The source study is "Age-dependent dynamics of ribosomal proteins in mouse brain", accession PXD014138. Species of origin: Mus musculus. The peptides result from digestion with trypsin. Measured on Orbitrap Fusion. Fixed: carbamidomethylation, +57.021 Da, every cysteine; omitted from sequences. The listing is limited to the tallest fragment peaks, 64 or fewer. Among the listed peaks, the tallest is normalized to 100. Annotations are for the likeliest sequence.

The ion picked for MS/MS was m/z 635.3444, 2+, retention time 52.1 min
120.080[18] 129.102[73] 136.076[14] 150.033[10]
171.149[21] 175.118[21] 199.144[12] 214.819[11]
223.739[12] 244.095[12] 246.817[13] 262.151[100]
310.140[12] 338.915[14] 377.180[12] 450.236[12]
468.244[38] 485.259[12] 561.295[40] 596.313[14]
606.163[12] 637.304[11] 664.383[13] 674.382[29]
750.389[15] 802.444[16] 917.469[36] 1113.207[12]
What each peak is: 175.12 = y1 +R; 262.15 = y2 +S; 377.18 = y3 +D; 561.30 = y5 +LA; 674.38 = y6 +I; 802.44 = y7 +Q; 917.47 = y8 +D; 468.24 = b4; 596.31 = b5 +Q; 450.24 = b4-H2O; 244.10 = internal-DQ
Call: (pyro)-QIKDQILADSR
Reliability: very strong
Other candidates: none close
Modifications: cyclisation to pyroglutamate on the N-terminus | Error: +1.4 ppm | Cleavages seen: 7 of 10 | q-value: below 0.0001 | Protein: WASH complex subunit 5 (Washc5, Q8C2E7) | Location: 394-404 | Neutral mass: 1268.674 Da